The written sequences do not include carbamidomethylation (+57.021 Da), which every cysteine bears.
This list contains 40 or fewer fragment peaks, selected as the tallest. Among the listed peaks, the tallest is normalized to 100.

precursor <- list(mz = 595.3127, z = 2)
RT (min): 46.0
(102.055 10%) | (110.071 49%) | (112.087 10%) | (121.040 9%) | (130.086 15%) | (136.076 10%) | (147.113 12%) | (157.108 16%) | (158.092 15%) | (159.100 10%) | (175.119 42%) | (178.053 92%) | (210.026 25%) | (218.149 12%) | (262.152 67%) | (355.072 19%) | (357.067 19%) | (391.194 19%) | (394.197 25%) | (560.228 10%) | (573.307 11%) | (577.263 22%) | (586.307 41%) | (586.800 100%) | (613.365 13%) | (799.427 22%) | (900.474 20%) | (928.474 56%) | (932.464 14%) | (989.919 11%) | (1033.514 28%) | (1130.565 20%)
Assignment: RTLLEGEESR (very strong, 99%)
Calculated mass: 1188.6099 Da; Error: +0.8 ppm; Share of listed intensity explained: 60%; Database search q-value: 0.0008; Source protein: Keratin, type II cytoskeletal 1 (KRT1, P04264); Species: Homo sapiens; Cleavage: one end was not made by the enzyme; Residues whose order the peaks leave open: L3-E5, G6-E7
Fragment annotation:
m/z 102.055: imm(E)
m/z 112.087: imm(R-NH3)
m/z 157.108: y(1)-H2O
m/z 158.092: y(1)-NH3
m/z 175.119: y(1)
m/z 262.152: y(2)
m/z 391.194: y(3)
m/z 560.228: y(5)-NH3
m/z 577.263: y(5)
m/z 586.307: prec-H2O^2
m/z 586.800: prec-NH3^2
m/z 613.365: b(5)
m/z 799.427: b(7)
m/z 900.474: a(8)
m/z 928.474: b(8)
m/z 932.464: y(8)
m/z 1033.514: y(9)

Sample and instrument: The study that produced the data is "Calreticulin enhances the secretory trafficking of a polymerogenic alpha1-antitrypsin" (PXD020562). Derived from Homo sapiens. Experimental condition: strain: Huh7.5; material: hepatoma cells; treatment: transfected with eYFP-ATZ; extract: GFP-Trap pull-down of eYFP-ATZ. The proteins were cleaved with trypsin. Which fragmentation method? HCD.